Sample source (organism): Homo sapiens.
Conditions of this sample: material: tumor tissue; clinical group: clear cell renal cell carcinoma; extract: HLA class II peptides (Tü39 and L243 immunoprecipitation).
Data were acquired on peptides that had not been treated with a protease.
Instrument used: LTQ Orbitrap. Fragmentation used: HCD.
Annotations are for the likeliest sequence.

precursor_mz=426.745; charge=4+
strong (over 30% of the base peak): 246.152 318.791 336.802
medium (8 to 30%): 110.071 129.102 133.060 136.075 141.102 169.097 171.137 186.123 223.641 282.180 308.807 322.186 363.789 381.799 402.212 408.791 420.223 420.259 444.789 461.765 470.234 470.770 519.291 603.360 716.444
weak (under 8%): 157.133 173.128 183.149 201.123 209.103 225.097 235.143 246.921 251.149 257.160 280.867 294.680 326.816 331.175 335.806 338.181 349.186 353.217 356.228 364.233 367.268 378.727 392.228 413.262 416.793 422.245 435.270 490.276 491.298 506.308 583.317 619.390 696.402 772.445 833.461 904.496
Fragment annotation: 133.060 y1 +N; 470.234 y4 +HSL; 583.317 y5 +I; 696.402 y6 +L; 833.461 y7 +H; 904.496 y8 +A; 257.160 b3 +AGK; 420.223 b4 +Y; 519.291 b5 +V; 402.212 b4-18; 392.228 a4; 491.298 a5; 422.245 precursor-18(4+); 282.180 internal PAI; 322.186 internal IAH; 338.181 internal IHS; 349.186 internal GKY; 353.217 internal PAIA; 364.233 internal HLI; 435.270 internal IAHL; 490.276 internal PAIAH; 603.360 internal PAIAHL; 110.071 imm(H); 136.075 imm(Y)
Interpretation: AGKYVPAIAHLIHSLN (prob. 0.99)
Modified residues: none; Explained intensity: 28%; Protein's organism: Homo sapiens; Stretches of unproven order: A1-K3, P6-I8, H13-L15